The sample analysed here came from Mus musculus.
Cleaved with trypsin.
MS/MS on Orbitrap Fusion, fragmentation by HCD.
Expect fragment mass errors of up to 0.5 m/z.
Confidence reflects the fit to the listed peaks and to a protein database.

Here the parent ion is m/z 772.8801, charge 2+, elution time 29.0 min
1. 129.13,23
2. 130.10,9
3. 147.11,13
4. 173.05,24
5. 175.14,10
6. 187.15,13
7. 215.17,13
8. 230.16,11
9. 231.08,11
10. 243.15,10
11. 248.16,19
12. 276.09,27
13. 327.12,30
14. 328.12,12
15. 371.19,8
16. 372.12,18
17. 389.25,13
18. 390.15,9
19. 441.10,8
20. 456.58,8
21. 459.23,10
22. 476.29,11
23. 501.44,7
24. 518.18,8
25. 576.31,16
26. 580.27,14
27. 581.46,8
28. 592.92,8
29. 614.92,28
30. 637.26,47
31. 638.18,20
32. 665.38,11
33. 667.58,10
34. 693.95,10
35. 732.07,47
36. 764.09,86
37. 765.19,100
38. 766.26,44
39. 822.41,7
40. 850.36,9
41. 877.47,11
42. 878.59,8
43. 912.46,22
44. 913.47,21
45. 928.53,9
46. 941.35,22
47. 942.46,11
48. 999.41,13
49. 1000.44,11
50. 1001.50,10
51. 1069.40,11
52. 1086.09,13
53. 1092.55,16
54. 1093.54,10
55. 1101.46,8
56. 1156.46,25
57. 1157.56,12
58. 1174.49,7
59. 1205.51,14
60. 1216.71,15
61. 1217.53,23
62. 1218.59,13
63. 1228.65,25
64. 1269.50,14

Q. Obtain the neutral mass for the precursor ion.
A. It comes to 1543.746 Da, via (m/z − 1.00728) × 2.

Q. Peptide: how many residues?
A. Residue count: 12.

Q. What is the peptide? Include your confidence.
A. QFLSQFEM(+15.99)QSRK
Match probability: 0.99
Other possibilities: -

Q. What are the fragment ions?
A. 147.11 = y1 | 518.18 = y4 | 665.38 = y5 | 941.35 = y7 | 1069.40 = y8 | 1156.46 = y9 | 1269.50 = y10 | 276.09 = b2 | 389.25 = b3 | 476.29 = b4 | 129.13 = y1-H2O | 501.44 = y4-NH3 | 371.19 = b3-H2O | 459.23 = b4-NH3 | 248.16 = a2 | 576.31 = a5 | 372.12 = b3-NH3 or y3-H2O | 764.09 = precursor-H2O++ | 942.46 = y7 isotope | 1157.56 = y9 isotope